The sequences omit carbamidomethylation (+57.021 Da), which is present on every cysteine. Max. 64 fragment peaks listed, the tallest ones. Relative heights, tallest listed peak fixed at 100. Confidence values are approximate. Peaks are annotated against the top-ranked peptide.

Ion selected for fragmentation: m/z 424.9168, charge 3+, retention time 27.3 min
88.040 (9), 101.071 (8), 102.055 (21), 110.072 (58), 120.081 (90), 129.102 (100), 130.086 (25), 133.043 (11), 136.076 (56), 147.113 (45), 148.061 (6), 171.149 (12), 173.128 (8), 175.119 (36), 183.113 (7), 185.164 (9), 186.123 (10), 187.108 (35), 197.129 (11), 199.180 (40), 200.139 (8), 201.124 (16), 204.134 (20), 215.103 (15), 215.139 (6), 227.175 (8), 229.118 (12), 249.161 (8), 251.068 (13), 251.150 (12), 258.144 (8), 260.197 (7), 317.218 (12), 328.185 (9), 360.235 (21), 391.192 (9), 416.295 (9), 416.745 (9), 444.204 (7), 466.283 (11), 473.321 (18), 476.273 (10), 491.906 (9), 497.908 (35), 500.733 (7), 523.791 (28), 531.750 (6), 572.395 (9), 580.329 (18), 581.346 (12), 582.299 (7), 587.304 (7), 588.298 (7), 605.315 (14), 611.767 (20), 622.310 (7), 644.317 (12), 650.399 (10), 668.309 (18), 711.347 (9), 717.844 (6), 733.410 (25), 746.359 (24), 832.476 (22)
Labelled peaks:
| m/z | ion |
|---|---|
| 129.102 | y1-H2O |
| 147.113 | y1 |
| 199.180 | a2 |
| 523.791 | y9++ |
| 130.086 | y1-NH3 |
| 733.410 | y6 |
| 832.476 | y7 |
| 102.055 | imm(E) |
| 580.329 | y10++ |
| 605.315 | y5 |
| 466.283 | y8++ |
| 476.273 | y4 |
| 88.040 | imm(D) |
| 416.745 | y7++ |
| 328.185 | int IDV |
| 258.144 | y2-H2O |
| 227.175 | b2 |
| 588.298 | y5-NH3 |
| 587.304 | y5-H2O |
Rank 1: IIDVVKESLEK, almost certain, 99%
Elemental formula: C57H101N13O19; Theoretical neutral mass: 1271.7337 Da; Precursor error: -4.0 ppm; Bond coverage: 8 of 10; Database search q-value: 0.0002; Precursor neutral mass: 1271.729 Da; Residues the ladder does not order: S8-E10

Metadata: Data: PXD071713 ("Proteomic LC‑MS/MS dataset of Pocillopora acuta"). Sample origin: Pocillopora acuta. Sample conditions: material: whole larvae (pool of 10); time: planula larva. Peptides were generated by digestion with trypsin. Setup: Q Exactive HF, HCD.